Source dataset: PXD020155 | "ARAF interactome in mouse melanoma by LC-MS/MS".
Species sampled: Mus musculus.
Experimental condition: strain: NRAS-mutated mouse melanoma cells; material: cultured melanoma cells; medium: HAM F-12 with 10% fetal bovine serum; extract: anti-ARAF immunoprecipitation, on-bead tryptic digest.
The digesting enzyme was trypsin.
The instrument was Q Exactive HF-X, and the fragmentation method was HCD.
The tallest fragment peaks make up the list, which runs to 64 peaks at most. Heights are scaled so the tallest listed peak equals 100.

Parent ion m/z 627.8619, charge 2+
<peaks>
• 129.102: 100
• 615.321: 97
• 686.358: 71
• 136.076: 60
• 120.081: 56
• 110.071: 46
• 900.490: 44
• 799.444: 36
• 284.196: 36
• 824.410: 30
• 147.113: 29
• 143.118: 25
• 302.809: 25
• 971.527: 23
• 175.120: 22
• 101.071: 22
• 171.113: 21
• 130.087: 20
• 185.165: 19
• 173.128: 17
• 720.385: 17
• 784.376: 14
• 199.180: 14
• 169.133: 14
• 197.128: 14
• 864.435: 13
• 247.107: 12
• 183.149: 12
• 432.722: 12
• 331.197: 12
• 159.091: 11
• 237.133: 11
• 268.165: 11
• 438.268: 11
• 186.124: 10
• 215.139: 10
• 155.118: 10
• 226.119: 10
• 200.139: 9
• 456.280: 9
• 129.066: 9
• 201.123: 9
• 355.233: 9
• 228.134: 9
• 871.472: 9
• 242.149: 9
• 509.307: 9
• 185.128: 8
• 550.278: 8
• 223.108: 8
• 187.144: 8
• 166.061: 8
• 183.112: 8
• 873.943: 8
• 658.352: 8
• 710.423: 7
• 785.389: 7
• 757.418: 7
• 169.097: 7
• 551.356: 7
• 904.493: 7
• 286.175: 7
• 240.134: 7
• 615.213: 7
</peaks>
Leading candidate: GILATLAPQAGSR (confidence 0.99)
Modifications: none
Precursor error: +0.0 ppm
Share of listed intensity explained: 37%
Backbone bonds with an ion: 7 of 12
Source protein: Telomerase-binding protein EST1A (Smg6, P61406)
Residues: 17-29
Observed mass: 1253.709 Da
Residues the ladder does not order: G1-I2, P8-S12
Fragment annotation: 175.12 -> y1, 615.32 -> y6, 686.36 -> y7, 799.44 -> y8, 900.49 -> y9, 971.53 -> y10, 171.11 -> b2, 284.20 -> b3, 355.23 -> b4, 456.28 -> b5, 438.27 -> b5-18, 551.36 -> b6-18, 143.12 -> a2, 268.17 -> int. LAT-18, 286.18 -> int. LAT, 101.07 -> immonium Q